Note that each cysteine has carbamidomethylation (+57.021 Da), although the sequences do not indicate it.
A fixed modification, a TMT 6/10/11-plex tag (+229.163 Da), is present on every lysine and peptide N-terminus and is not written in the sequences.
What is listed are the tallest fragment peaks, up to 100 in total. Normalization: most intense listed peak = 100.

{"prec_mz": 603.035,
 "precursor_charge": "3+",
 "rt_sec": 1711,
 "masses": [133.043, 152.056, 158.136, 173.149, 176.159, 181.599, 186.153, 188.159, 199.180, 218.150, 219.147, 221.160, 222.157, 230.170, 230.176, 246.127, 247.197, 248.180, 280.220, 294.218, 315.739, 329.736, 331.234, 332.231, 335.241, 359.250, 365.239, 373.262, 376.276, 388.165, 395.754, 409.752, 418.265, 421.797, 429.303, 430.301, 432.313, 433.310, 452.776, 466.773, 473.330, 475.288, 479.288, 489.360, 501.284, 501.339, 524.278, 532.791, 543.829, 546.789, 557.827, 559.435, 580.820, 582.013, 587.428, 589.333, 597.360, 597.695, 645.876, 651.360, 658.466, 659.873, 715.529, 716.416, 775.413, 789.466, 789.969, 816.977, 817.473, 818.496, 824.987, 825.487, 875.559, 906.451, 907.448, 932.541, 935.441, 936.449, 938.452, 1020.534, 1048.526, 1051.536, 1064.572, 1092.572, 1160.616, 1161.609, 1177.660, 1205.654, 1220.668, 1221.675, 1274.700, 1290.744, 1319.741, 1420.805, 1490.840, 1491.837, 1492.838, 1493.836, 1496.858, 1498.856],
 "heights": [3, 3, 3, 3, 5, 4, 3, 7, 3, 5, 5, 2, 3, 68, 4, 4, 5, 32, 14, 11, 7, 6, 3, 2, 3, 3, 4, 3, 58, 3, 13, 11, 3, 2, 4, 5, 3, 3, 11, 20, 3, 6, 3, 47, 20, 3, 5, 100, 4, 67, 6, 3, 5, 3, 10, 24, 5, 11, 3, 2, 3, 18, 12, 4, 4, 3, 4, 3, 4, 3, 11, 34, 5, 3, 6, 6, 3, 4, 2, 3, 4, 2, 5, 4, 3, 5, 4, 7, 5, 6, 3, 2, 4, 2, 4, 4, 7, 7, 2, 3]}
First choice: KACNCLLLK, 0.99
Modified residues: only the fixed ones
Molecular formula: C71[13C]12H146N17[15N]3O19S2
Calculated monoisotopic mass: 1806.0828 Da
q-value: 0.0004
Measured neutral mass: 1806.083 Da
Residues whose order the peaks leave open: none
Labelled peaks: 133.043 = immonium C(cam), 230.170 = cleaved tag, 294.218 = b1++, 329.736 = b2++, 359.250 = y1-NH3, 376.276 = y1, 388.165 = int NCL, 409.752 = b3++, 466.773 = b4++, 489.360 = y2, 546.789 = b5++, 559.435 = a1, 587.428 = b1, 597.360 = precursor-NH3+++, 597.695 = precursor-NH3+++ 13C, 651.360 = b7-NH3++, 658.466 = b2, 659.873 = b7++, 715.529 = y4, 716.416 = b8++, 818.496 = b3, 875.559 = y5, 932.541 = b4, 1064.572 = a5, 1092.572 = b5, 1177.660 = a6, 1205.654 = b6, 1220.668 = y8, 1221.675 = y8 13C

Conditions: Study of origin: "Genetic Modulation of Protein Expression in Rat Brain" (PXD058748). organism=Rattus norvegicus. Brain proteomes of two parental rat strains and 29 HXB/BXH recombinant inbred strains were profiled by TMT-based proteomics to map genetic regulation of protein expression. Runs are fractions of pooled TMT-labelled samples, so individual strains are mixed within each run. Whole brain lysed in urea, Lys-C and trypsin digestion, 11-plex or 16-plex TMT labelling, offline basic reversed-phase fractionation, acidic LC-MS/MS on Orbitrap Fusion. Sample conditions: material: whole brain. Digestion protease: trypsin. Recorded with HCD fragmentation (instrument: Orbitrap Fusion).